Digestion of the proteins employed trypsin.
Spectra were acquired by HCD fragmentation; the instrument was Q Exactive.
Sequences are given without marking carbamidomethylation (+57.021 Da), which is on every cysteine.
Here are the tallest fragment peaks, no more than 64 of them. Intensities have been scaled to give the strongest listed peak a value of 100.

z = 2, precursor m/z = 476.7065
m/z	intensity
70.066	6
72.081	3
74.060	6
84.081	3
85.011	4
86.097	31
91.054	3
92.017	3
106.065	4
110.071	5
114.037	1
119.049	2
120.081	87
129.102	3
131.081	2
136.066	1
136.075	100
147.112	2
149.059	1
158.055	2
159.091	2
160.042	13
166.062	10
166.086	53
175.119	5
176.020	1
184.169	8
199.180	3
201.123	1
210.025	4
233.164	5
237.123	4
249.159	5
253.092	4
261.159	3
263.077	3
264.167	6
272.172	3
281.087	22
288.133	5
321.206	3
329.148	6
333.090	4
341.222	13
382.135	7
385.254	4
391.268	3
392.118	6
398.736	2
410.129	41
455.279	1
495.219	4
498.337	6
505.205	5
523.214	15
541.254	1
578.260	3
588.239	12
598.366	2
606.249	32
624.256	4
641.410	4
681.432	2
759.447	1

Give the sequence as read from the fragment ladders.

For the precursor at m/z 476.7065 in charge state 2+, the neutral mass is 951.398 Da.

We read the b series from the N-terminus, starting from a proton (1.007):
b1 166.062: +165.055 = H with the terminal +27.99
b2 281.087: +115.025 = D
b3 410.129: +129.042 = E
b4 523.214: +113.085 = L/I
b5 624.256: +101.042 = T
Mass difference, last b ion to MH+ minus H2O: 310.14 = a gap, perhaps F + Y

These singly charged ions give only part of the sequence: [Formyl]-HDELT[gap 310.14]. I and L are not distinguished.

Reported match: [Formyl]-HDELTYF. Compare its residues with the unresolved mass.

310.14 Da is YF, whose residues add up to 310.132.
Calculated mass 951.397 Da; observed 951.398 Da.

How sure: 0.90
Explained peaks:
  136.075 immonium Y
  120.081 immonium F
  166.086 y1
  410.129 b3
  606.249 b5-H2O
  86.097 immonium L/I
  281.087 b2
  523.214 b4
  166.062 b1
  382.135 a3
  329.148 y2
  392.118 b3-H2O
  74.060 immonium T
  505.205 b4-H2O
  110.071 immonium H
  624.256 b5
  495.219 a4
  253.092 a2
  263.077 b2-H2O